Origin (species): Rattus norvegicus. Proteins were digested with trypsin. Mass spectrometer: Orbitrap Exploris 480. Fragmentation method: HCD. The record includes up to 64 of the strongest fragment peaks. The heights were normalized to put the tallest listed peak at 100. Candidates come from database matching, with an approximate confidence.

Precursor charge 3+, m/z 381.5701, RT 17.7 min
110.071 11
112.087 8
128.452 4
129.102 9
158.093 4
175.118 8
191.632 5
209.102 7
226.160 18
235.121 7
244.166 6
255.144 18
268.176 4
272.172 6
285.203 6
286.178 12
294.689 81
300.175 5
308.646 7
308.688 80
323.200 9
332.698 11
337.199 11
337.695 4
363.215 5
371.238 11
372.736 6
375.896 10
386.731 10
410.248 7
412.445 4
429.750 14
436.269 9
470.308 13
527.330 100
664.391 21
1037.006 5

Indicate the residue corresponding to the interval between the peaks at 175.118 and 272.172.
Spacing 97.054 -> proline (P), residue mass 97.053.

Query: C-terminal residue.
Arginine, written R.

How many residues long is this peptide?
10 residues long.

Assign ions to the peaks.
110.07 (H immonium), 112.09 (R-17 immonium), 158.09 (y1-17), 175.12 (y1), 191.63 (b3(2+)), 235.12 (int(PH)), 255.14 (y2-17), 268.18 (b2-17), 272.17 (y2), 285.20 (b2), 300.18 (b5-17(2+)), 308.69 (b5(2+)), 332.70 (y6(2+)), 337.20 (b6(2+)), 371.24 (y3), 375.90 (p-17(3+)), 386.73 (b7(2+)), 429.75 (y8(2+)), 436.27 (b8(2+)), 470.31 (y4), 527.33 (y5), 664.39 (y6)

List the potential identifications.
- RKPPHGVVPR (99%)

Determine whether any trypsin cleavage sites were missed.
1 found, after R1.

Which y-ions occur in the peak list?
y1, y2, y3, y4, y5, y6 and y8.